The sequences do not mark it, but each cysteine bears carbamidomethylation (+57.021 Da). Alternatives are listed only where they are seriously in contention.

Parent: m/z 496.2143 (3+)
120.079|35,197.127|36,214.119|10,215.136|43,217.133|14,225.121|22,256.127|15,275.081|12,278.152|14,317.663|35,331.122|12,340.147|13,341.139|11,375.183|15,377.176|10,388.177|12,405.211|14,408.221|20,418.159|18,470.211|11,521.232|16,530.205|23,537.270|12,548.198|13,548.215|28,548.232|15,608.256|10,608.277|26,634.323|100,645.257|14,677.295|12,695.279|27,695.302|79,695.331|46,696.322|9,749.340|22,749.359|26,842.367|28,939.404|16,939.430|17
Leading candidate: SSVNCPFSSQDMK
Conf.: high
Alternative assignments: none close
Modified residues: only the fixed ones
Molecular formula: C60H95N17O23S2
Precursor error: -1.2 ppm
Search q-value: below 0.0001
Protein match: ATP-dependent RNA helicase A (DHX9, Q08211)
Location: 1025-1037
Organism: Homo sapiens
Residues the ladder does not order: S1-N4, Q10-D11, M12-K13
Assignments: 120.079 [immonium F], 256.127 [b3-18], 278.152 [y2], 331.122 [int. SQD], 388.177 [b4], 470.211 [y8^2], 521.232 [y4], 530.205 [b5-18], 548.215 [b5], 608.277 [y5], 645.257 [b6], 677.295 [y6-18], 695.302 [y6], 842.367 [y7], 939.430 [y8]

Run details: Derived from Homo sapiens. Recorded for this sample: material: induced pluripotent stem cells; strain: 32R1-P32. Cleaved with trypsin. The mass spectrometer used for acquisition was TripleTOF 5600.